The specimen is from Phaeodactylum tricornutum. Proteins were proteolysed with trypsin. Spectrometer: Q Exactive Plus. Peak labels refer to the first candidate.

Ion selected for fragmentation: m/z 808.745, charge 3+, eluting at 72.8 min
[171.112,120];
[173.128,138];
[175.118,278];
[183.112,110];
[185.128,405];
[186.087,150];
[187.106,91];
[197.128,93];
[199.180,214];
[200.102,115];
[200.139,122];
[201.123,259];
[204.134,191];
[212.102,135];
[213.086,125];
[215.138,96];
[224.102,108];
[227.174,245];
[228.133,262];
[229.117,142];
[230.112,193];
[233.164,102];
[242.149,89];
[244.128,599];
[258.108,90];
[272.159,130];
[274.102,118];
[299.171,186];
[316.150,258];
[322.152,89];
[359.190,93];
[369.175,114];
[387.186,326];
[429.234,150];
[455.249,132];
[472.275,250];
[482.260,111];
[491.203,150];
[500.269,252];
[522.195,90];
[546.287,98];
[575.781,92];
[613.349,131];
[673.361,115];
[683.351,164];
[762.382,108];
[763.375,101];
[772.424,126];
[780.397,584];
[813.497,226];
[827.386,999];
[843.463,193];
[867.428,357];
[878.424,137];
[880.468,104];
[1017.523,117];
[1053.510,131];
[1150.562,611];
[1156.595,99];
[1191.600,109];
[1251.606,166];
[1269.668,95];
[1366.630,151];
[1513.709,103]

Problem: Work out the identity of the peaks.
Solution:
b2 185.128
y2-NH3 187.106
y2 204.134
b3 272.159
ASD internal 274.102
INA internal 299.171
SDL internal 316.150
SPH internal 322.152
a4 359.190
b4-H2O 369.175
b4 387.186
SDLI internal 429.234
a5 472.275
b5-H2O 482.260
b5 500.269
y5 546.287
y10²⁺ 575.781
b6 613.349
y6 683.351
y7-H2O 762.382
y7-NH3 763.375
y7 780.397
y8 867.428
y9 1053.510
y10 1150.562
b11-NH3 1156.595
y11 1251.606
y12 1366.630
y13 1513.709

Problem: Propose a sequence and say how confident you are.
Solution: LASDLIINAFDTPWSPHDNLGK
Confidence: high

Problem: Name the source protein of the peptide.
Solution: FAD-binding domain-containing protein (PTTT1_LOCUS5218, A0A8J9S087), residues 292 to 313.

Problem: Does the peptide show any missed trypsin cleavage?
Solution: No missed cleavages.

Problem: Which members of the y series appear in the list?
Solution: y2, y5, y6, y7, y8, y9, y10, y11, y12 and y13.